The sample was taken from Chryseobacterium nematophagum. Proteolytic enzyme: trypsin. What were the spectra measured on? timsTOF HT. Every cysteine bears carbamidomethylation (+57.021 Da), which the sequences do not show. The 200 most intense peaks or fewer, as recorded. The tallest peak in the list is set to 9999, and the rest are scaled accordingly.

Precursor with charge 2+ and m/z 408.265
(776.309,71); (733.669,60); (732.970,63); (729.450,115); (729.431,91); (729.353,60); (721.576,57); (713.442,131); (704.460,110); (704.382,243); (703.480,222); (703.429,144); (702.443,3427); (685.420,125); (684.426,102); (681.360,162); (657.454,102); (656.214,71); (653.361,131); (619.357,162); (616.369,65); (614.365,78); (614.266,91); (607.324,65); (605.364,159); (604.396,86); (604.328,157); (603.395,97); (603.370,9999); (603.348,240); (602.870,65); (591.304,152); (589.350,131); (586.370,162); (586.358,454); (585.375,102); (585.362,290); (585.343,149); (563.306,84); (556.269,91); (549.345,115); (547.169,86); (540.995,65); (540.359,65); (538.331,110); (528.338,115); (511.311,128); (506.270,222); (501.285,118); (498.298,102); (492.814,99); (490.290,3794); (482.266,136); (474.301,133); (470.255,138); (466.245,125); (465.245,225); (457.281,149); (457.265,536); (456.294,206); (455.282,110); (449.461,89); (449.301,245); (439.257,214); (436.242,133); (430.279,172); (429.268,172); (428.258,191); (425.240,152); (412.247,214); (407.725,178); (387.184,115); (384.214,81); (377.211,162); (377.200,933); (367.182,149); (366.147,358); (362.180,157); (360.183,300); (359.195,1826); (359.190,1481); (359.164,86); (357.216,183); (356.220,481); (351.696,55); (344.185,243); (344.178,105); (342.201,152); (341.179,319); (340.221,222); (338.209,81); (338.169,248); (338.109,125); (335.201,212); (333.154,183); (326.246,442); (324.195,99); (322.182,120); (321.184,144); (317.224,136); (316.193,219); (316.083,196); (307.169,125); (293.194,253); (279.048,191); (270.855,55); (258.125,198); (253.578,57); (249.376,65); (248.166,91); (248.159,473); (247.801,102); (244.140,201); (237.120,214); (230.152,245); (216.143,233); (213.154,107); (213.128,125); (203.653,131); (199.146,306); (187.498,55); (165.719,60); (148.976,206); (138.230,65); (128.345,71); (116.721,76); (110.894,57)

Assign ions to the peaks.
y2 +TK at 248.159, y3 +E at 377.200, y4 +L at 490.290, y5 +L at 603.370, y6 +V at 702.443, b3 +LVL at 326.246, y2-H2O at 230.152, y3-H2O at 359.195, y3-NH3 at 360.183, y5-H2O at 585.362, y6-H2O at 684.426, y6-NH3 at 685.420, internal-LLE-H2O at 338.209, internal-LLE at 356.220, internal-LLET at 457.265, y5-H2O isotope at 586.370

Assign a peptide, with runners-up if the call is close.
LVLLETK
Reliability: 99%

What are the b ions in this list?
b3.

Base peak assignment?
The peak at m/z 603.370 comes from y5, that is, the last 5 residues (LLETK), charge 1+.